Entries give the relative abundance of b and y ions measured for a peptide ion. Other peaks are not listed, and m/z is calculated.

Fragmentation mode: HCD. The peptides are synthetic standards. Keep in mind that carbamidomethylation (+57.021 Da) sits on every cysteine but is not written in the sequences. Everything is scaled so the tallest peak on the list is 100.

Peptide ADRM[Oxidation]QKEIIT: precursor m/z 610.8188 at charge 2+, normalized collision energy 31
120.066=6% "y1"
187.071=2% "b2"
233.150=16% "y2"
309.637=1% "b5(2+)"
343.172=4% "b3"
373.684=12% "b6(2+)"
438.206=74% "b7(2+)"
490.208=5% "b4"
494.748=100% "b8(2+)"
517.787=4% "y8(2+)"
551.290=26% "b9(2+)"
618.266=21% "b5"
746.361=17% "b6"
875.404=31% "b7"
988.488=25% "b8"

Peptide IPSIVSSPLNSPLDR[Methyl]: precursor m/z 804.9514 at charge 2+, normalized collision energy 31
189.135=17% "y1"
211.144=13% "b2"
298.176=53% "b3"
304.162=1% "y2"
411.260=21% "b4"
463.259=6% "y8(2+)"
506.775=2% "y9(2+)"
510.329=18% "b5"
514.298=9% "y4"
597.361=5% "b6"
599.825=1% "y11(2+)"
601.330=9% "y5"
656.367=2% "y12(2+)"
684.393=3% "b7"
715.373=8% "y6"
748.409=26% "y14(2+)"
828.457=4% "y7"
925.510=88% "y8"
1012.542=39% "y9"
1099.574=100% "y10"
1198.643=54% "y11"
1311.727=8% "y12"
1398.759=20% "y13"
1495.812=2% "y14"

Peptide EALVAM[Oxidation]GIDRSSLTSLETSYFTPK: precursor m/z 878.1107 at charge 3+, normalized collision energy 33
147.113=18% "y1"
201.087=68% "b2"
244.166=100% "y2"
314.171=53% "b3"
345.213=32% "y3"
413.239=10% "b4"
492.282=13% "y4"
655.345=9% "y5"
680.350=6% "b13(2+)"
742.377=14% "y6"
843.425=23% "y7"
916.444=8% "b9"
972.467=28% "y8"
1001.510=12% "y18(2+)"
1075.028=11% "y19(2+)"
1085.551=14% "y9"
1110.546=17% "y20(2+)"
1159.578=5% "b11"
1160.080=7% "y21(2+)"
1172.583=16% "y10"
1216.623=7% "y22(2+)"
1246.610=6% "b12"
1273.631=13% "y11"
1359.694=4% "b13"
1473.747=4% "y13"
1547.773=4% "b15"

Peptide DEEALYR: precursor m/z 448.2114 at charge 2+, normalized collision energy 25
175.119=9% "y1"
245.077=56% "b2"
338.182=26% "y2"
374.119=14% "b3"
445.157=7% "b4"
451.266=27% "y3"
522.303=61% "y4"
651.346=100% "y5"

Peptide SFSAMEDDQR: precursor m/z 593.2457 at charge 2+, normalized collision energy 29
175.119=23% "y1"
235.108=37% "b2"
303.178=31% "y2"
322.140=18% "b3"
393.177=3% "b4"
397.161=3% "y6(2+)"
418.204=13% "y3"
533.231=20% "y4"
662.274=46% "y5"
793.315=56% "y6"
864.352=44% "y7"
951.384=100% "y8"

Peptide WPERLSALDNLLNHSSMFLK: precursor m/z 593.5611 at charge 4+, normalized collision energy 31
147.113=23% "y1"
260.197=11% "y2"
407.265=4% "y3"
425.218=8% "y7(2+)"
482.239=9% "y8(2+)"
534.777=1% "b9(2+)"
538.306=3% "y4"
538.781=8% "y9(2+)"
591.799=5% "b10(2+)"
595.324=5% "y10(2+)"
625.338=7% "y5"
652.345=14% "y11(2+)"
653.688=3% "y17(3+)"
696.702=5% "y18(3+)"
709.858=18% "y12(2+)"
712.370=19% "y6"
729.053=100% "y19(3+)"
742.377=4% "b19(3+)"
766.401=4% "y13(2+)"
801.919=4% "y14(2+)"
840.436=3% "b7"
845.435=3% "y15(2+)"
849.429=14% "y7"
917.466=3% "b16(2+)"
963.472=30% "y8"
982.986=3% "b17(2+)"
1076.556=8% "y9"

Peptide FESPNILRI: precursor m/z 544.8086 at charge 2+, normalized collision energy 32
132.102=3% "y1"
277.118=46% "b2"
288.203=8% "y2"
363.237=25% "y6(2+)"
364.150=9% "b3"
401.287=17% "y3"
406.753=8% "y7(2+)"
514.371=13% "y4"
628.414=22% "y5"
725.467=65% "y6"
812.499=100% "y7"
941.541=18% "y8"

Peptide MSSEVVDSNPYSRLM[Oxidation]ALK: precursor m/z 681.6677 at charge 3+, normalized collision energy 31
147.113=23% "y1"
219.080=35% "b2"
260.197=14% "y2"
306.112=5% "b3"
331.234=10% "y3"
435.154=12% "b4"
547.805=23% "y9(2+)"
604.826=4% "y10(2+)"
648.342=36% "y11(2+)"
705.856=51% "y12(2+)"
755.390=100% "y13(2+)"
804.924=60% "y14(2+)"
869.446=18% "y15(2+)"
912.962=50% "y16(2+)"
956.478=52% "y17(2+)"
997.550=5% "y8"
1094.603=22% "y9"
1208.646=4% "y10"